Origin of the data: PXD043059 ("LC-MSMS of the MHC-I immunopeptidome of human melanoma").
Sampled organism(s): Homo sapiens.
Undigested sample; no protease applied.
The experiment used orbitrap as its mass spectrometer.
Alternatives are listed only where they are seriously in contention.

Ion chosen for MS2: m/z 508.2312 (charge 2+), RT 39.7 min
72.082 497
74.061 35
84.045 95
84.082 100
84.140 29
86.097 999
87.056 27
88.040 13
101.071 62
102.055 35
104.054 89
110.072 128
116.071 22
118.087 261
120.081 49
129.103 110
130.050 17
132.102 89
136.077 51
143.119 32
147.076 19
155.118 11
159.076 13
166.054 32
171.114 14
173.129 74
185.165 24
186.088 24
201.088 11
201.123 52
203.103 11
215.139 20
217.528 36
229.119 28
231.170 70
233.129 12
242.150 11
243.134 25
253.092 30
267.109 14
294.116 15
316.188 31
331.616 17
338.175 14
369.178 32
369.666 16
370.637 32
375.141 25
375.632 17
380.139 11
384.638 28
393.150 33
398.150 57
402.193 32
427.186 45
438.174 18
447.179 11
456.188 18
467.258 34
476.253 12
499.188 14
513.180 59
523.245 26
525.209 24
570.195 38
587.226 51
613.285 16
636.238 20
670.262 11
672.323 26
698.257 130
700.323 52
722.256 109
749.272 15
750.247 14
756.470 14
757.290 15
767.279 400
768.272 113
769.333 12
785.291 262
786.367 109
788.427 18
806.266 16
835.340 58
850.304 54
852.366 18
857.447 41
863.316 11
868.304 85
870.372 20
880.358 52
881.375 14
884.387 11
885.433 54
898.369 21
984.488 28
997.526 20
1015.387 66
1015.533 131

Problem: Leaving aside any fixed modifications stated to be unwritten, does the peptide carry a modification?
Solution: Modifications to report: none.

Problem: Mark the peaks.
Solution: 118.09: y1 +V, 231.17: y2 +L, 398.15: b3 +MEH, 513.18: b4 +D, 570.20: b5 +G, 698.26: b6 +Q, 785.29: b7 +S, 393.15: b7^2+, 898.37: b8 +L, 380.14: b3-H2O, 767.28: b7-H2O, 384.64: b7-NH3^2+, 880.36: b8-H2O, 670.26: a6, 757.29: a7, 173.13: internal SL-CO, 186.09: internal GQ, 201.12: internal SL, 253.09: internal HD, 267.11: internal EH, 438.17: internal HDGQ, 72.08: immonium V, 84.05: immonium E-H2O, 86.10: immonium L/I, 88.04: immonium D, 101.07: immonium Q, 102.06: immonium E, 104.05: immonium M, 110.07: immonium H

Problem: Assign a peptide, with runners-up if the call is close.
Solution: MEHDGQSLV
Reliability: confident

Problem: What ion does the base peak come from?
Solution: Peak at m/z 86.097, assigned immonium L/I: the immonium ion of leucine or isoleucine.